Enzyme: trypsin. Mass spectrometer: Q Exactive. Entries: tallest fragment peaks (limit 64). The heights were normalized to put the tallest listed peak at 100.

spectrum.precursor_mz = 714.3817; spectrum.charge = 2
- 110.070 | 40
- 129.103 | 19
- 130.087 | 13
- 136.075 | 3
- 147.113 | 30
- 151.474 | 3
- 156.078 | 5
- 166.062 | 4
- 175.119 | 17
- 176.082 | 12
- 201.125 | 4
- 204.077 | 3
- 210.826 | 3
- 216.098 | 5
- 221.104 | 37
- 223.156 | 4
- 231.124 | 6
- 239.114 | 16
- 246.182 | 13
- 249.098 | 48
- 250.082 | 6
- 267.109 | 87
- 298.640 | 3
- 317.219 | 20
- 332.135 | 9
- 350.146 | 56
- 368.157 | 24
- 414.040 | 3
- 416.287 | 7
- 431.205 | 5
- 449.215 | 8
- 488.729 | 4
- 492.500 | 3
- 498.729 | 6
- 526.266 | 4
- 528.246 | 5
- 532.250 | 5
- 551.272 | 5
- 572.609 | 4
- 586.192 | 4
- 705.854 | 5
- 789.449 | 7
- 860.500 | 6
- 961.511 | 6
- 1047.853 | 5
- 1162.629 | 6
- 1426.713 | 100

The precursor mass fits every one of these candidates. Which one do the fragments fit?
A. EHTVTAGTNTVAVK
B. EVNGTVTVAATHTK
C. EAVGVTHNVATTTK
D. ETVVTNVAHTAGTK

Answer: A

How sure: near certain, 99%
Assignments: 267.109 [b2], 350.146 [b3-H2O], 249.098 [b2-H2O], 110.070 [imm. H], 147.113 [y1], 368.157 [b3], 317.219 [y3], 129.103 [y1-H2O], 239.114 [a2], 246.182 [y2], 130.087 [y1-NH3], 449.215 [b4-H2O], 789.449 [y8], 416.287 [y4], 216.098 [internal TN], 201.125 [internal TV]